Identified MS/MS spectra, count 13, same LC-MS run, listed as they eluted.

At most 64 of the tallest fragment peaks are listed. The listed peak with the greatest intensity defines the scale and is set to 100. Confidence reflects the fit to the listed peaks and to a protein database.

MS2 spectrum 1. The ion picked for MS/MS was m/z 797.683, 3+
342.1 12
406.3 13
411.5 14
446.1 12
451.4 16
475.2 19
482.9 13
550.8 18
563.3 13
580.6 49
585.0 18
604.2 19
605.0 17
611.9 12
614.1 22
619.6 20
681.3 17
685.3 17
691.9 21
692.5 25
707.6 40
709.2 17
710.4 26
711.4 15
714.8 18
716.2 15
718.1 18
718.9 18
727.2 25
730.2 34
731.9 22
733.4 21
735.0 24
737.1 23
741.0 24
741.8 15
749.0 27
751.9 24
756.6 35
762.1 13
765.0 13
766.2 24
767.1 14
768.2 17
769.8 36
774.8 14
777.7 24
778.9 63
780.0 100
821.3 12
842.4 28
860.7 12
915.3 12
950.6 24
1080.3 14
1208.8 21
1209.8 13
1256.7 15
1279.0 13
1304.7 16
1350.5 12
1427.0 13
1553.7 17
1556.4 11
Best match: [TMTpro]-EEEEEEEDDDEEEK[TMTpro]
Est. probability: 99%
Bonds covered: 7 of 13 | Residues whose order the peaks leave open: E1-E2
Annotated peaks: 580.6 = y_2+; 692.5 = b_3+; 950.6 = b_5+; 1208.8 = b_7+; 1553.7 = b_10+; 451.4 = y_1+; 1209.8 = b_7+ isotope; 915.3 = y_12++

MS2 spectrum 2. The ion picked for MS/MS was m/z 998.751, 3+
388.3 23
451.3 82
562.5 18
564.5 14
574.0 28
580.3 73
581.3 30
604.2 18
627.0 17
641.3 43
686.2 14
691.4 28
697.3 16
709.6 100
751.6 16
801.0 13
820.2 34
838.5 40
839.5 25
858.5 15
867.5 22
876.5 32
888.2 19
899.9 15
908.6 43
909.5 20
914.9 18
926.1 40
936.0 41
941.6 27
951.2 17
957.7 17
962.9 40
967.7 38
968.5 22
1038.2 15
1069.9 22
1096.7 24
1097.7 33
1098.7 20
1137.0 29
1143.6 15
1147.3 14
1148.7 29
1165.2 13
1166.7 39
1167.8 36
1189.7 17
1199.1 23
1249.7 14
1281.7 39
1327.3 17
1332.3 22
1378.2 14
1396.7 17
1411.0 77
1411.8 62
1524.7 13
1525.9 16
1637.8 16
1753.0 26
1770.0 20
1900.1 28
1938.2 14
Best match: [TMTpro]-EESEEEEDEDDEEEEEEEK[TMTpro]
Est. probability: 99%
Bonds covered: 11 of 18 | Residues whose order the peaks leave open: E1-E5, E9-D10, D11-E12
Annotated peaks: 709.6 = y_3+; 451.3 = y_1+; 580.3 = y_2+; 908.6 = b_5+; 838.5 = y_4+; 1166.7 = b_7+; 1281.7 = b_8+; 967.7 = y_5+; 1167.8 = b_7+ isotope; 876.5 = b_12-H2O++; 581.3 = y_2+ isotope; 1148.7 = b_7-H2O+; 839.5 = y_4+ isotope; 1096.7 = y_6+; 1199.1 = b_17-H2O++; 968.5 = y_5+ isotope; 909.5 = b_5+ isotope; 1770.0 = b_12+; 914.9 = y_12++; 562.5 = y_2-H2O+; 751.6 = a_4+; 1525.9 = b_10+; 1143.6 = b_16++

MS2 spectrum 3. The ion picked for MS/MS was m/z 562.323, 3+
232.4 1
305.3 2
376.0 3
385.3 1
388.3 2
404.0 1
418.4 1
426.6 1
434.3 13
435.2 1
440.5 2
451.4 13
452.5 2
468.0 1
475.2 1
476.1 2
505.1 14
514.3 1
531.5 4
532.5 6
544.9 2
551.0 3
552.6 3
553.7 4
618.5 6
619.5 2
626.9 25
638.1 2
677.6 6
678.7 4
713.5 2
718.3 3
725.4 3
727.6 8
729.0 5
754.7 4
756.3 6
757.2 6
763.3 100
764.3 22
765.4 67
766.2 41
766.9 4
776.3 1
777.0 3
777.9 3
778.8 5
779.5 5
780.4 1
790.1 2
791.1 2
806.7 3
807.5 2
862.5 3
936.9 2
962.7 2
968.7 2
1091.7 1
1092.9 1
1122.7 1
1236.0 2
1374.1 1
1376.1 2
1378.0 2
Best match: [TMTpro]-EC[Carbamidomethyl]REEILK[TMTpro]
Est. probability: 85%
Also possible: [TMTpro]-EC[Carbamidomethyl]REELLK[TMTpro], 5%
Mass alone cannot separate the I and L versions.
Bonds covered: 5 of 7 | Residues whose order the peaks leave open: C2-R3
Annotated peaks (first sequence): 505.1 = b_5++; 434.3 = b_1+; 451.4 = y_1+; 677.6 = y_3+; 806.7 = y_4+; 376.0 = b_3++; 862.5 = b_4-NH3+; 552.6 = b_6-H2O++; 452.5 = y_1+ isotope; 807.5 = y_4+ isotope; 435.2 = b_1+ isotope

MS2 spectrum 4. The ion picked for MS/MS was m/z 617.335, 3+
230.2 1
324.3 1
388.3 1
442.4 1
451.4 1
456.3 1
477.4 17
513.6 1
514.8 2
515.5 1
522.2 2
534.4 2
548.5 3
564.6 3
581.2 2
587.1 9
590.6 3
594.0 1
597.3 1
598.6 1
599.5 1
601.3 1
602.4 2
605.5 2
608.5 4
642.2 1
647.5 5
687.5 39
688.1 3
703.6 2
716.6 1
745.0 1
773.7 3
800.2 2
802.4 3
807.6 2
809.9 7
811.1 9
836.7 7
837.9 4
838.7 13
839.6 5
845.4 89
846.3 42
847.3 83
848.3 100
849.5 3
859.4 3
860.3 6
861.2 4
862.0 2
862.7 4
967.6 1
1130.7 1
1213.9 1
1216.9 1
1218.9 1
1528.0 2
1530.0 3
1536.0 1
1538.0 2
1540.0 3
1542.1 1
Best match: [TMTpro]-GDGLC[Carbamidomethyl]C[Carbamidomethyl]YLK[TMTpro]R
Est. probability: 90%
Bonds covered: 5 of 9 | Residues whose order the peaks leave open: G1-D2, C6-K9
Annotated peaks: 687.5 = y_8++; 477.4 = b_2+; 838.7 = b_9++; 647.5 = b_4+; 534.4 = b_3+; 807.6 = b_5+

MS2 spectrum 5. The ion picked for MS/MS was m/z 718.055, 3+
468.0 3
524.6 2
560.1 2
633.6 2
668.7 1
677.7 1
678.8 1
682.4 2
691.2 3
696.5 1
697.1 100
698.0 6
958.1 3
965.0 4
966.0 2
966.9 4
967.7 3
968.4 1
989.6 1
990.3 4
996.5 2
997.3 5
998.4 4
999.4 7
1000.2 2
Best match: [TMTpro]-FSHEEIAM[Oxidation]ATVTALRR
Est. probability: 90%
Bonds covered: 1 of 15 | Residues whose order the peaks leave open: F1-E5, I6-R16
Annotated peaks: 468.0 = b_5++

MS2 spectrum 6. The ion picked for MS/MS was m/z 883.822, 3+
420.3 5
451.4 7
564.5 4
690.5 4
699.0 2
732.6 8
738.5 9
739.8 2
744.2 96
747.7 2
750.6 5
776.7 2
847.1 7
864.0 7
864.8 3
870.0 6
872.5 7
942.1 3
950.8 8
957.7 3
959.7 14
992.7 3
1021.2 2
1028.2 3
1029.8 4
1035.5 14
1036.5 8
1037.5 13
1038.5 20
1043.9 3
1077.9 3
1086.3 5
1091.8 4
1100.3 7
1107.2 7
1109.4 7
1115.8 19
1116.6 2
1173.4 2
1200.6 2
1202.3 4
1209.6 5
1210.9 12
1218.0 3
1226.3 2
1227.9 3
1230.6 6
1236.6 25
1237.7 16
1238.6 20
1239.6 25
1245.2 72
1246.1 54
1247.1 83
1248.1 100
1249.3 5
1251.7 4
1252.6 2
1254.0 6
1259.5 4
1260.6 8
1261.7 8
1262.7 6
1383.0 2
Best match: [TMTpro]-DVGRPQPGRENFQNWLK[TMTpro]
Est. probability: 99%
Bonds covered: 8 of 16 | Residues whose order the peaks leave open: V2-R4, P5-Q6, P7-E10, N11-F12, Q13-N14
Annotated peaks: 744.2 = y_16+++; 1236.6 = y_7-NH3+; 1115.8 = y_16++; 1237.7 = y_7-NH3+ isotope; 959.7 = y_13++; 1037.5 = y_14++ or b_7-NH3+; 738.5 = y_16-H2O+++ or y_16-NH3+++; 732.6 = b_4+ or y_3-H2O+; 950.8 = b_14++ or y_13-H2O++; 451.4 = y_1+; 847.1 = y_11++; 420.3 = b_1+; 750.6 = y_3+; 564.5 = y_2+; 957.7 = b_6+; 992.7 = y_5+; 699.0 = b_10++

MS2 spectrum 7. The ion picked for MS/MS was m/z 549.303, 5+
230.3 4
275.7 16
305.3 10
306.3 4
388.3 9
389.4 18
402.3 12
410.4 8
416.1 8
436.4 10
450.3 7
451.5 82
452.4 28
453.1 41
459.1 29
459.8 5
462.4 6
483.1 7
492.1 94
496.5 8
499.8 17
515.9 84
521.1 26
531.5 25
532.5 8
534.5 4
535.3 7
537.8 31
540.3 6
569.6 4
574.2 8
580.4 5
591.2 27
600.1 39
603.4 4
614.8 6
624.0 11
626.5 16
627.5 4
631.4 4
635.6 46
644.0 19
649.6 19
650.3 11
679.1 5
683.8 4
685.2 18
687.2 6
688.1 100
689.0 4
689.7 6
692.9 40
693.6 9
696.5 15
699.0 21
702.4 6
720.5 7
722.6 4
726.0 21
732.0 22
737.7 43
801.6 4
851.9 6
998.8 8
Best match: [TMTpro]-RGHVFEESQVAGTPM[Oxidation]FVVK[TMTpro]
Est. probability: 98%
Bonds covered: 9 of 18 | Residues whose order the peaks leave open: R1-E7, P14-F16, V18-K19
Annotated peaks: 688.1 = b_9++; 492.1 = b_10+++; 515.9 = b_6++ or b_11+++; 451.5 = y_1+ or b_5++; 635.6 = y_9++; 737.7 = b_10++; 600.1 = y_8++; 459.1 = b_9+++; 521.1 = y_6++; 732.0 = b_17+++; 699.0 = b_16+++; 649.6 = y_3+; 685.2 = y_10++; 275.7 = y_2++; 626.5 = y_9-H2O++; 624.0 = b_8++; 851.9 = b_13++; 580.4 = b_7++; 631.4 = y_3-H2O+; 801.6 = b_12++

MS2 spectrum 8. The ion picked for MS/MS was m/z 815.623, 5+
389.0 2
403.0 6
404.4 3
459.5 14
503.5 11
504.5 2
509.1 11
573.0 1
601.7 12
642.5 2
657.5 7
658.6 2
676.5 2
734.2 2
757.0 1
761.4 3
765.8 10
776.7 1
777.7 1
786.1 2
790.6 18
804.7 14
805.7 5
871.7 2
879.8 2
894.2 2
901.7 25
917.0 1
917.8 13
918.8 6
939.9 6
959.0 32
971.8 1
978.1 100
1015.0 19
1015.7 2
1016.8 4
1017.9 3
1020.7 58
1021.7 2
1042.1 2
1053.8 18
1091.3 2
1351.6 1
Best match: [TMTpro]-VVPGFIVQGGDPTGTGSGGESIYGAPFK[TMTpro]DEFHSR
Est. probability: 90%
Bonds covered: 8 of 33 | Residues whose order the peaks leave open: P3-F5, Q8-G9, D11-K28, D29-R34
Annotated peaks: 790.6 = y_6+; 459.5 = b_6++; 804.7 = b_5+; 917.8 = b_6+; 601.7 = b_9++; 503.5 = b_2+; 509.1 = b_7++; 403.0 = b_5++; 918.8 = b_6+ isotope; 939.9 = y_24+++; 805.7 = b_5+ isotope; 1016.8 = b_7+; 404.4 = b_1+; 1017.9 = b_7+ isotope; 504.5 = b_2+ isotope; 1091.3 = y_29+++

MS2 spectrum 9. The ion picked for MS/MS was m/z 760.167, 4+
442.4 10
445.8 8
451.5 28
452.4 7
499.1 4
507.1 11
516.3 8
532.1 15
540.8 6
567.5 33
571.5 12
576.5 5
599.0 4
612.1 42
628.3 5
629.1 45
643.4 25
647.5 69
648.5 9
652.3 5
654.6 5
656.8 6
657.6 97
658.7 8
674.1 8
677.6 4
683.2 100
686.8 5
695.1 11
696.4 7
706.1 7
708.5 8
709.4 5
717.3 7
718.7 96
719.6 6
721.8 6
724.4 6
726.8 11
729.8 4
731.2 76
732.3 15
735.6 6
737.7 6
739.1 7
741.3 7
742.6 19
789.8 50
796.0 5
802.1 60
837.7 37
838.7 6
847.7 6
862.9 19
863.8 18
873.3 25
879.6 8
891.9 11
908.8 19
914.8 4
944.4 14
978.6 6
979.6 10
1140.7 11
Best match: [TMTpro]-SC[Carbamidomethyl]GVSLATAAAAAAAFGDEEK[TMTpro]K[TMTpro]
Est. probability: 99%
Bonds covered: 13 of 21 | Residues whose order the peaks leave open: S1-V4, S5-A9
Annotated peaks: 683.2 = b_12++; 657.6 = y_6++; 718.7 = b_13++; 731.2 = y_7++; 647.5 = b_11++; 802.1 = y_9++; 789.8 = b_15++; 629.1 = y_5++; 612.1 = b_10++; 837.7 = y_10++; 451.5 = y_1+; 873.3 = y_11++; 862.9 = b_16++; 908.8 = y_12++; 944.4 = y_13++; 571.5 = y_4++; 891.9 = b_17++; 507.1 = y_3++; 442.4 = y_2++; 979.6 = y_14++ or b_7+; 708.5 = b_4+; 452.4 = y_1+ isotope

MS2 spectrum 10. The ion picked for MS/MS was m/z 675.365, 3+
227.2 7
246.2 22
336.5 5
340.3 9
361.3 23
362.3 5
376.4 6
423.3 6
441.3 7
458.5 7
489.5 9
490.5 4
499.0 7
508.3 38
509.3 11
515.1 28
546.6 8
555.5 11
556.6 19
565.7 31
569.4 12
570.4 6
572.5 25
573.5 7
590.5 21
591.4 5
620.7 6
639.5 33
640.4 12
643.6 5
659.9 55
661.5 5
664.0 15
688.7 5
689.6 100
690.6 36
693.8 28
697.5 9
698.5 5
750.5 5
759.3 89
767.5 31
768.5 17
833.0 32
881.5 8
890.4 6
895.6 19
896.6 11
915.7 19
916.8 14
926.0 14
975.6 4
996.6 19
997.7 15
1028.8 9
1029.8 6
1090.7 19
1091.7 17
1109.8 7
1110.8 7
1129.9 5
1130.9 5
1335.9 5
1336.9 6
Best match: [TMTpro]-ALTVPELTQQMFDAR
Est. probability: 99%
Bonds covered: 12 of 14 | Residues whose order the peaks leave open: P5-E6, A14-R15
Annotated peaks: 689.6 = b_4+; 759.3 = b_11++; 508.3 = y_4+; 690.6 = b_4+ isotope; 639.5 = y_5+; 565.7 = b_8++; 767.5 = y_6+; 693.8 = b_10++; 515.1 = b_7++; 572.5 = b_3-H2O+; 361.3 = y_3+; 246.2 = y_2+; 590.5 = b_3+; 556.6 = b_8-H2O++; 895.6 = y_7+; 915.7 = b_6+; 996.6 = y_8+; 997.7 = y_8+ isotope; 916.8 = b_6+ isotope; 640.4 = y_5+ isotope; 896.6 = y_7+ isotope; 509.3 = y_4+ isotope; 555.5 = y_9++; 1028.8 = b_7+; 489.5 = b_2+; 1109.8 = y_9+; 499.0 = y_8++; 573.5 = b_3-H2O+ isotope; 376.4 = b_1+; 620.7 = b_9-H2O++; 1029.8 = b_7+ isotope; 591.4 = b_3+ isotope; 1335.9 = y_11+; 1129.9 = b_8+; 362.3 = y_3+ isotope; 661.5 = a_4+

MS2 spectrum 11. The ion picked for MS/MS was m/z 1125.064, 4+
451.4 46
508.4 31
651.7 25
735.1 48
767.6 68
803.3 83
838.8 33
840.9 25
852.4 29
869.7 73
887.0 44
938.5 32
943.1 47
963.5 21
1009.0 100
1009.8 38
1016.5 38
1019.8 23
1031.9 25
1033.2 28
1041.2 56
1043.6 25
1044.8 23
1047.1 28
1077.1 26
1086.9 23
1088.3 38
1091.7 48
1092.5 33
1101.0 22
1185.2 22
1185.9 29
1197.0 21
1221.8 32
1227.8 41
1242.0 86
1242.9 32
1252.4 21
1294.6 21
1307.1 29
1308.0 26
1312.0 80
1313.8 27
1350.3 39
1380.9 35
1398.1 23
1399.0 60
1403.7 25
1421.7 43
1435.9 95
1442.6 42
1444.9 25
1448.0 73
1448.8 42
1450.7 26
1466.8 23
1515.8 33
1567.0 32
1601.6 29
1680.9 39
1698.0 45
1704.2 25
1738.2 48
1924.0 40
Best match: [TMTpro]-LFPNSLDQTDMHGDSEYNIMFGPDIC[Carbamidomethyl]GPGTK[TMTpro]K[TMTpro]
Est. probability: 90%
Bonds covered: 11 of 31 | Residues whose order the peaks leave open: L1-D7, Q8-D10, G13-D14, S15-N18, G22-D24, I25-K31
Annotated peaks: 1435.9 = b_10+; 1242.0 = b_19++; 1312.0 = y_18++ or y_30+++; 869.7 = y_11++; 735.1 = y_8++; 1091.7 = b_7+; 1738.2 = y_11+; 943.1 = y_12++; 451.4 = y_1+; 1380.9 = b_21++; 1567.0 = b_11+; 938.5 = b_14++; 1307.1 = b_20++; 852.4 = b_12++; 1704.2 = y_25++; 1398.1 = y_20++; 1185.2 = b_18++

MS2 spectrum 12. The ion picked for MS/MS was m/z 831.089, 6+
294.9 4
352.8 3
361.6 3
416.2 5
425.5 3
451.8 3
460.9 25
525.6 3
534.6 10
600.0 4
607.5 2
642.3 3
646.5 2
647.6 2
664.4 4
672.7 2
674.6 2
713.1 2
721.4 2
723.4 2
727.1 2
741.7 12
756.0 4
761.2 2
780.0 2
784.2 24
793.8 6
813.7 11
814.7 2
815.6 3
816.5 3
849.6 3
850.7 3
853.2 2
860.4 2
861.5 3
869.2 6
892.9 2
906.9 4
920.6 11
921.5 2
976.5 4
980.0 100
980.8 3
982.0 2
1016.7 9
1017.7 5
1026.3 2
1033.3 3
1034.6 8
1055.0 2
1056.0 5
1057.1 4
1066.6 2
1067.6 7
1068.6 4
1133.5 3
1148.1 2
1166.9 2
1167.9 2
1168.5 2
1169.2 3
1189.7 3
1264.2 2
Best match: [TMTpro]-SNTGGQAFPQC[Carbamidomethyl]VFDHWQILPGDPFDNSSRPSQVVAETRK[TMTpro]
Est. probability: 90%
Bonds covered: 5 of 38 | Residues whose order the peaks leave open: S1-G4, G5-Q6, P9-G21, D22-K39
Annotated peaks: 460.9 = b_7++; 920.6 = b_7+; 534.6 = b_8++; 1067.6 = b_8+; 1068.6 = b_8+ isotope; 664.4 = b_4+; 1169.2 = y_18++; 849.6 = b_6+; 646.5 = b_4-H2O+; 921.5 = b_7+ isotope

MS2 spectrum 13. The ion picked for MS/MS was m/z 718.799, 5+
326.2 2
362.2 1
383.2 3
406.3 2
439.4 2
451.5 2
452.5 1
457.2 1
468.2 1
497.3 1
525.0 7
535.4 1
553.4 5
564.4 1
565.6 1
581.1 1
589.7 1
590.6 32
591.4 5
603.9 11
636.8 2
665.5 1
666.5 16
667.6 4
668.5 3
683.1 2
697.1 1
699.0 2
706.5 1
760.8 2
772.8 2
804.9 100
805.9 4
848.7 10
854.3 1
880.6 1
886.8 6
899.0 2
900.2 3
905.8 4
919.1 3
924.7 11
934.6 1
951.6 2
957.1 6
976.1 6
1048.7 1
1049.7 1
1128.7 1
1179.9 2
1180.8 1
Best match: [TMTpro]-TFIGPGGNMPGYLRPETAQGIFLNFK[TMTpro]R
Est. probability: 90%
Bonds covered: 4 of 26 | Residues whose order the peaks leave open: T1-F2, G4-N8, P10-R27
Annotated peaks: 804.9 = y_18+++; 590.6 = b_9++ or y_2-NH3+; 666.5 = b_3+; 525.0 = b_8++; 553.4 = b_2+; 667.6 = b_3+ isotope; 1179.9 = b_9+; 1180.8 = b_9+ isotope

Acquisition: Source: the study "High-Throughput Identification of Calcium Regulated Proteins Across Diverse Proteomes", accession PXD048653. Species of origin: Homo sapiens. Experimental condition: strain: HEK293T; material: cell lysate, soluble fraction after heating; treatment: thermal gradient 42-62 °C (PISA). Enzyme used for proteolysis: trypsin. The instrument in this experiment was Orbitrap Eclipse; ions were fragmented by CID. Low-resolution MS/MS; allow 0.5 m/z on fragment masses.